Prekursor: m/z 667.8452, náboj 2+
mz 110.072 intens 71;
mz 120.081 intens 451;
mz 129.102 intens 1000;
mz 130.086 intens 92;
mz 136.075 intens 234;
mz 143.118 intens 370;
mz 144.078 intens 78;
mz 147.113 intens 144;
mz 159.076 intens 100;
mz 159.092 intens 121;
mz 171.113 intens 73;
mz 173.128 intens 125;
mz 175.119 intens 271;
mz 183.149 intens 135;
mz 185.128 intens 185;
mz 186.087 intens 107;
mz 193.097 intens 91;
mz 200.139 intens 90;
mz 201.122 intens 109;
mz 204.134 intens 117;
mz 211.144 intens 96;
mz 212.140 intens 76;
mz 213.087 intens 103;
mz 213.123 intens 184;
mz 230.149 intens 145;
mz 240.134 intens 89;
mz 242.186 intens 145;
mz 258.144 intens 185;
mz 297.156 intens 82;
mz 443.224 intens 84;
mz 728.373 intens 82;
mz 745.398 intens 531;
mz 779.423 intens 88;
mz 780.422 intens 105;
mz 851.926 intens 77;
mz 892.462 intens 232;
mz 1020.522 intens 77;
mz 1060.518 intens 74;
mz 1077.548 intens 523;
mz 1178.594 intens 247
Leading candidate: (cam)-VTGQFPWSSLR
Posterior probability: 0.75
Next best: another sequence or form, 0.25
Fragment assignments: [(120.081, "F immonium"), (129.102, "a1"), (159.076, "internal TG"), (159.092, "W immonium"), (173.128, "internal SL-CO"), (175.119, "y1"), (186.087, "internal GQ"), (201.122, "internal SL"), (230.149, "a2"), (240.134, "b2-H2O"), (258.144, "b2"), (297.156, "b3-H2O"), (443.224, "b4"), (728.373, "y6-NH3"), (745.398, "y6"), (892.462, "y7"), (1020.522, "y8"), (1060.518, "y9-NH3"), (1077.548, "y9"), (1178.594, "y10")]

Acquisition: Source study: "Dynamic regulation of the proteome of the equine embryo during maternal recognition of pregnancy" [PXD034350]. Sample: Equus caballus. Sample details: material: embryo (conceptus). The peptides come from proteins digested with trypsin. Instrument: Q Exactive HF (fragmentation by HCD).